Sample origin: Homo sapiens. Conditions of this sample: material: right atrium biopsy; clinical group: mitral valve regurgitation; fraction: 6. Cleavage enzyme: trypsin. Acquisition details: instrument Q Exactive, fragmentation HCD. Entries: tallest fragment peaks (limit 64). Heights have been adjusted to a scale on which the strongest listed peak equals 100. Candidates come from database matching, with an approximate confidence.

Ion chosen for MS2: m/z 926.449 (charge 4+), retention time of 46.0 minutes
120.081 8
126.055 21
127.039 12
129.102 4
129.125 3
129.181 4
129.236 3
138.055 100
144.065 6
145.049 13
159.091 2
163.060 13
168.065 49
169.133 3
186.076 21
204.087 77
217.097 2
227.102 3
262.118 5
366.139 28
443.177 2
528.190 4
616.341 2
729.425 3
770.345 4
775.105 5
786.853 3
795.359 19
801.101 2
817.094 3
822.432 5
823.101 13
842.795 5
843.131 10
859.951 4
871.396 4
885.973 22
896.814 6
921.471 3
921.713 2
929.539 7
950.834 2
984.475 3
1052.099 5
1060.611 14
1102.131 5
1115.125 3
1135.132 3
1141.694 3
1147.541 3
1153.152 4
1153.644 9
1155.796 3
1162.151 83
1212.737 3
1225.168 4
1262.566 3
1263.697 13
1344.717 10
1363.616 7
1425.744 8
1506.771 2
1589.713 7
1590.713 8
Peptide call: ISKIN(HexNAc3Hex6)NTHALVSLLQNLNK via the M+1 peak [0.90]
Modifications: an N-glycan of composition HexNAc3Hex6 on N5
Chemical formula: C153H261N31O73
Calculated monoisotopic mass: 3700.7664 Da
Cleavages seen: 5 of 18
What each peak is: 129.102 [y1-H2O], 138.055 [HexNAc fragment], 144.065 [HexNAc fragment], 168.065 [HexNAc-2H2O], 186.076 [HexNAc-H2O], 204.087 [HexNAc], 366.139 [HexHexNAc], 528.190 [Hex2HexNAc], 616.341 [y5], 729.425 [y6], 775.105 [Y1^3], 842.795 [Y2^3], 843.131 [Y2^3+i], 896.814 [Y3^3], 929.539 [y8], 950.834 [Y4^3], 1060.611 [Y0^2], 1141.694 [y10], 1162.151 [Y1^2], 1212.737 [y11], 1263.697 [Y2^2], 1344.717 [Y3^2], 1425.744 [Y4^2], 1506.771 [Y5^2]